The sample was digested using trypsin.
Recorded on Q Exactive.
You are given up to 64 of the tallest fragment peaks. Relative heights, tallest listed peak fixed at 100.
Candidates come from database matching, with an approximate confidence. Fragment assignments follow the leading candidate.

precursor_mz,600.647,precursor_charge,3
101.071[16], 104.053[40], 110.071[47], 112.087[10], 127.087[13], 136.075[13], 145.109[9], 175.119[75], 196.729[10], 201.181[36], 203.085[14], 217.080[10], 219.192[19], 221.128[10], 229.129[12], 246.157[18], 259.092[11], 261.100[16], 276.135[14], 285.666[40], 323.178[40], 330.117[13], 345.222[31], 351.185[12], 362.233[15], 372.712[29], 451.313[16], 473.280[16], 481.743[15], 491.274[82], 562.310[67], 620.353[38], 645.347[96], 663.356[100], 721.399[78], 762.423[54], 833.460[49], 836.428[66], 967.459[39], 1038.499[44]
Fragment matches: 175.119 -> y1 +R; 246.157 -> y2 +A; 345.222 -> y3 +V; 473.280 -> y4 +Q; 620.353 -> y5 +F; 721.399 -> y6 +T; 836.428 -> y7 +D; 967.459 -> y8 +M; 1038.499 -> y9 +A; 362.233 -> b1 +(itraq8)-G; 491.274 -> b2 +E; 562.310 -> b3 +A; 663.356 -> b4 +T; 762.423 -> b5 +V; 833.460 -> b6 +A; 229.129 -> y2-NH3; 645.347 -> b4-H2O; 203.085 -> internal AM; 217.080 -> internal DT; 276.135 -> internal FQ; 101.071 -> imm(Q); 104.053 -> imm(M); 112.087 -> imm(R-NH3)
Peptide candidates:
* (itraq8)-GEATVAMDTFQVAR: 99%
Modifications: an iTRAQ 8-plex tag on the N-terminus
Calculated monoisotopic mass: 1798.9190 Da
Bond coverage: 13 of 13
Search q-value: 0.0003
Species: Ctenopharyngodon idella
Observed mass: 1798.919 Da